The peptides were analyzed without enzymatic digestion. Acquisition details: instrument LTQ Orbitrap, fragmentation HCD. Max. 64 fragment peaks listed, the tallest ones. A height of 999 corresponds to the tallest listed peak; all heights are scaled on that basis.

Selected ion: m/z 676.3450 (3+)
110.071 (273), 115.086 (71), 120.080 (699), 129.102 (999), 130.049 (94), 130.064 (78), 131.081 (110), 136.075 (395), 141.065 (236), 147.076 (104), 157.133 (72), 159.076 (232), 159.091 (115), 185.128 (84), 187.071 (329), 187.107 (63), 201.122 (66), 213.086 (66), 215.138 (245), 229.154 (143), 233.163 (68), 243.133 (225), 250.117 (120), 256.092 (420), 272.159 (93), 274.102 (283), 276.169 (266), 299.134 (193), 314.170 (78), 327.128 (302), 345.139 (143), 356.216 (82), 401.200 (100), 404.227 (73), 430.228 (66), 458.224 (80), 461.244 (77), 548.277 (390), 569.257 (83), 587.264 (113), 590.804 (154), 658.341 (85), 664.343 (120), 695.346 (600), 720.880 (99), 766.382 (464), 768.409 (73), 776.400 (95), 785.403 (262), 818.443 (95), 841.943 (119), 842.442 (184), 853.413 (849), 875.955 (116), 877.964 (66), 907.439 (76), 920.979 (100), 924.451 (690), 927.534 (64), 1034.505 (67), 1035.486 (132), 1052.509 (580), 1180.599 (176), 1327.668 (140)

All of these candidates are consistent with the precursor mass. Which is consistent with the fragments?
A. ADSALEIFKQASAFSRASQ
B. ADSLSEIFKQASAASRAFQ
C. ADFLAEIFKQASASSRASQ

It's A: ADSALEIFKQASAFSRASQ.

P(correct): 99%
What each peak is: 853.413 (y8) | 120.080 (F immonium) | 924.451 (y9) | 695.346 (y6) | 1052.509 (y10) | 766.382 (y7) | 256.092 (b3-H2O) | 548.277 (y5) | 187.071 (b2) | 327.128 (b4-H2O) | 274.102 (b3) | 276.169 (internal FK) | 785.403 (y14^2) | 215.138 (internal LE-CO) | 159.076 (a2) | 243.133 (internal LE) | 842.442 (y15^2 isotope) | 1180.599 (y11) | 590.804 (y11^2) | 345.139 (b4) | 1327.668 (y12) | 1035.486 (y10-NH3) | 664.343 (y12^2) | 841.943 (y15^2) | 587.264 (b6) | 147.076 (y1) | 920.979 (y17^2) | 401.200 (internal SALE) | 720.880 (y13^2) | 776.400 (y14-H2O^2) | 130.049 (y1-NH3) | 272.159 (internal SAL) | 185.128 (internal AL) | 569.257 (b6-H2O) | 356.216 (internal LEI) | 458.224 (b5) | 314.170 (internal ALE) | 461.244 (y4) | 404.227 (internal FKQ) | 157.133 (internal AL-CO) | 1034.505 (y10-H2O) | 430.228 (a5)